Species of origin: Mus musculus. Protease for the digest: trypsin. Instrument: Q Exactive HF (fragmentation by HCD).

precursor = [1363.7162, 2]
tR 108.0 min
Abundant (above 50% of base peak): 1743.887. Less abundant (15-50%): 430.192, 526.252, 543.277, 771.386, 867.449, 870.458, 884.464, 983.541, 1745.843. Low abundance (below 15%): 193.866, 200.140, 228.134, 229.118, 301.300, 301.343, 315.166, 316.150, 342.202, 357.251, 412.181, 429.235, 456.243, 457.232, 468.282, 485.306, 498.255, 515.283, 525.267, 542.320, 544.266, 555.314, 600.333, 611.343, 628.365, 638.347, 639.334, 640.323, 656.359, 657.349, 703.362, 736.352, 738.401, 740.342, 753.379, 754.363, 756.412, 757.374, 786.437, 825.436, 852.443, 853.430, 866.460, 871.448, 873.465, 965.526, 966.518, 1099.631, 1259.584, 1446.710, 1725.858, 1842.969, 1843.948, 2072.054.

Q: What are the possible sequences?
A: NLSDLIDLVPSLCEDLLSSVDQPLK
Certainty: 99%

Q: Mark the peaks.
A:
y3 +PLK	357.251
y4 +Q	485.306
y5 +D	600.333
y7 +SV	786.437
y8 +S	873.465
y10 +LL	1099.631
y13 +CED	1446.710
y16 +PSL	1743.887
y17 +V	1842.969
b2 +NL	228.134
b3 +S	315.166
b4 +D	430.192
b5 +L	543.277
b6 +I	656.359
b7 +D	771.386
b8 +L	884.464
b9 +V	983.541
y4-17	468.282
y16-18	1725.858
b4-18	412.181
b5-18	525.267
b5-17	526.252
b6-18	638.347
b6-17	639.334
b7-18	753.379
b7-17	754.363
b8-18	866.460
b8-17	867.449
b9-18	965.526
b9-17	966.518
a2	200.140
a5	515.283
a6	628.365
internal DL	229.118
internal LSD	316.150
internal DLI	342.202
internal LSDL	429.235
internal DLID	457.232

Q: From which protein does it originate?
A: F-actin-capping protein subunit beta (Capzb, P47757), residues 24 to 48 (not unique: other genes encoding it, 1).

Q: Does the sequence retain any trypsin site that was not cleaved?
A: None.

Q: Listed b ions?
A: b2, b3, b4, b5, b6, b7, b8 and b9.

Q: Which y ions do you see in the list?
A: y3, y4, y5, y7, y8, y10, y13, y16 and y17.